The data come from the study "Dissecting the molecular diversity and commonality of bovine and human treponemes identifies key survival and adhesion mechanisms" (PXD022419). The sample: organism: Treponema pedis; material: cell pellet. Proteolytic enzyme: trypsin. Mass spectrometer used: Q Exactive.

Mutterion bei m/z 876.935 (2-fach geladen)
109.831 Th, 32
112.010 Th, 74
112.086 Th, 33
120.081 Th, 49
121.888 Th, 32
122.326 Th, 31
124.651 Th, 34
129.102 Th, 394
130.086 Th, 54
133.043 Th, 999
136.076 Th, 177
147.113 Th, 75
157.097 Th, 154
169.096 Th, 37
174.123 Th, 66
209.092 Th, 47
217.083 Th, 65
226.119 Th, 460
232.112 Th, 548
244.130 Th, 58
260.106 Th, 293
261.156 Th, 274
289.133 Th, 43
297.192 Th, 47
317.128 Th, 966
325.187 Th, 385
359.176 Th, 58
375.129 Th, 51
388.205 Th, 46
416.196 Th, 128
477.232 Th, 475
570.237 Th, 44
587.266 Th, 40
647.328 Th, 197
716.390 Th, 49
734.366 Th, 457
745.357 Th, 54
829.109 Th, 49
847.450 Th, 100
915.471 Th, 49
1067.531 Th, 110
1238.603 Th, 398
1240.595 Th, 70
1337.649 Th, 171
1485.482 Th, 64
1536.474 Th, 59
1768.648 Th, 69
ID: GVC[Carbamidomethyl]VVGNGYLSGISENK 99%
Intensity explained: 76%; Bonds covered: 11 of 16; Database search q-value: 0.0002
Labelled peaks: 147.11: y1 | 261.16: y2 | 477.23: y4 | 647.33: y6 | 734.37: y7 | 847.45: y8 | 1067.53: y10 | 1238.60: y12 | 1337.65: y13 | 157.10: b2 | 317.13: b3 | 416.20: b4 | 130.09: y1-NH3 | 244.13: y2-NH3 | 129.10: a2 | 289.13: a3 | 217.08: int(SE) | 232.11: int(VC[Carbamidomethyl]-CO) | 260.11: int(VC[Carbamidomethyl]) | 359.18: int(VC[Carbamidomethyl]V) | 133.04: imm. C(cam) | 136.08: imm. Y